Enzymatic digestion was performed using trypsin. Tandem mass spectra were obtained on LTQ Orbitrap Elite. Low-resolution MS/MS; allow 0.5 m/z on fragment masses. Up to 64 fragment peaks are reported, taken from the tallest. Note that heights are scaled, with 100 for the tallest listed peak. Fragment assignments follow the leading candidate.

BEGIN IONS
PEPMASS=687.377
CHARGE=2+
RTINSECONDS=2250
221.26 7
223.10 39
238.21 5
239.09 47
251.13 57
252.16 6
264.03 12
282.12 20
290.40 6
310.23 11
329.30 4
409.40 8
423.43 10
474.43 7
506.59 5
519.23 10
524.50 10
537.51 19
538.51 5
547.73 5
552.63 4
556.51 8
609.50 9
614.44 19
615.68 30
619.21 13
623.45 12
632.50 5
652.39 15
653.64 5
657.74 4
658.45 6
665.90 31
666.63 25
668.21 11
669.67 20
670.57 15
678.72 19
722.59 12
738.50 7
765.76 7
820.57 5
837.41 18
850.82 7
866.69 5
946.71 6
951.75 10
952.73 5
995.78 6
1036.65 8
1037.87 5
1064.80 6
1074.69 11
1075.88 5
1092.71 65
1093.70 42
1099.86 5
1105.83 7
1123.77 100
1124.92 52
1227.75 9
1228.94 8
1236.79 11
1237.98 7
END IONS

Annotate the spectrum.
423.43 y3 +LYK; 609.50 y5 +GE; 722.59 y6 +L; 1036.65 y9 +GEK; 519.23 y9^2+; 1123.77 y10 +S; 1236.79 y11 +I; 619.21 y11^2+; 251.13 b2 +HI; 524.50 b5 +SGE; 652.39 b6 +K; 951.75 b9 +LGE; 1064.80 b10 +L; 1227.75 b11 +Y; 614.44 b11^2+; 1105.83 y10-H2O; 223.10 a2; 310.23 y2 or a3; 678.72 p-H2O^2+; 952.73 b9 isotope; 1124.92 y10 isotope; 1228.94 b11 isotope; 1237.98 y11 isotope

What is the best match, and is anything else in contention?
HISGEKLGELYK
Certainty: 99%

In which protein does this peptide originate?
Beta-enolase (Eno3, P21550), residues 270 to 281.

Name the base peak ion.
The m/z 1123.77 peak is y10, meaning the last 10 residues (SGEKLGELYK), charge 1+.

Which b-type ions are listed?
b2, b5, b6, b9, b10 and b11.

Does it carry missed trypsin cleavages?
Yes; the enzyme missed 1, after K6.